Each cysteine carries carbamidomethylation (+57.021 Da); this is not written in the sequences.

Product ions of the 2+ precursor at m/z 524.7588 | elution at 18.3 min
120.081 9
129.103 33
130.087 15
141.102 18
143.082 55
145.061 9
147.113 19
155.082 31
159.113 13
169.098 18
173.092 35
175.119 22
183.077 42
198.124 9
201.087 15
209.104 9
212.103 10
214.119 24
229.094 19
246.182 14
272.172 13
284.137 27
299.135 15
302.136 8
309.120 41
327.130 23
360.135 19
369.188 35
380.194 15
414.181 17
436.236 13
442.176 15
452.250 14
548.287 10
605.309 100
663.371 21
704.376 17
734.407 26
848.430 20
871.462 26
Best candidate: EAGSVGGNMVK
Reliability: confident, 99%
Mods: none; Formula: C42H73N13O16S; Neutral mass: 1047.503 Da; Order not fixed by the main ion series: E1-A2, G3-S4, G7-M9
Annotation: 147.113 [y1], 246.182 [y2], 548.287 [y5], 605.309 [y6], 704.376 [y7], 848.430 [y9], 201.087 [b2], 129.103 [y1-H2O], 130.087 [y1-NH3], 183.077 [b2-H2O], 327.130 [b4-H2O], 173.092 [a2], 214.119 [int VGG], 229.094 [int GGN], 360.135 [int GGNM]

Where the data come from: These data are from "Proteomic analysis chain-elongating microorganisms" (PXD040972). Digestion was done with trypsin. Spectra were recorded on Q Exactive using HCD fragmentation.